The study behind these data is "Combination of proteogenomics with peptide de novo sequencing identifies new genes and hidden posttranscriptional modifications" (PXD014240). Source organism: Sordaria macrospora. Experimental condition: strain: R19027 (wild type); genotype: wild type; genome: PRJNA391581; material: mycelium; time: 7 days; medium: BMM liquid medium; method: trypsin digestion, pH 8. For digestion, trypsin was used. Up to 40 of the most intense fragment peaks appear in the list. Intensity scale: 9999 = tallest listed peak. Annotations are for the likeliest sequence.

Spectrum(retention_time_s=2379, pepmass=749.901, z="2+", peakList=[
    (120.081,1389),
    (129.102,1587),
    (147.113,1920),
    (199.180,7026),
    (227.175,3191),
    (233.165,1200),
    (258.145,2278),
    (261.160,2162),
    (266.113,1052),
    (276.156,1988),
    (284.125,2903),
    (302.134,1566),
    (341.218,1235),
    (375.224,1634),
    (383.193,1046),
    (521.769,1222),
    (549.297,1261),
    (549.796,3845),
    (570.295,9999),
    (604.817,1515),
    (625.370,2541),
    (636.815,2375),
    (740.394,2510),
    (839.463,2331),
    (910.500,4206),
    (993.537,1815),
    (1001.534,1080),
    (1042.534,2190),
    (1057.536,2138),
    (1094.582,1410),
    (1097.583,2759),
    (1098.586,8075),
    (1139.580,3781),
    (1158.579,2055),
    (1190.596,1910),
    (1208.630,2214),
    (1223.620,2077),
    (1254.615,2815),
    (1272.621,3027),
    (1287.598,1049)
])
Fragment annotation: y1 +K 147.113, y2 +E 276.156, y3 +V 375.224, y5 +HL 625.370, y6 +D 740.394, y7 +V 839.463, y8 +A 910.500, y9 +M[+15.9949] 1057.536, y10 +T 1158.579, y11 +N 1272.621, y11++ 636.815, b2 +LI 227.175, b3 +N 341.218, y1-H2O 129.102, y2-H2O 258.145, y9-CH4SO 993.537, y10-CH4SO 1094.582, y11-CH4SO 1208.630, y11-H2O 1254.615, y11-CH4SO++ 604.817, a2 199.180
Peptide: LINTM[+15.9949]AVDHLVEK (99%)
Monoisotopic mass: 1497.7861 Da
Explained intensity: 51%
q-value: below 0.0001
Neutral mass: 1497.787 Da
Stretches of unproven order: H9-L10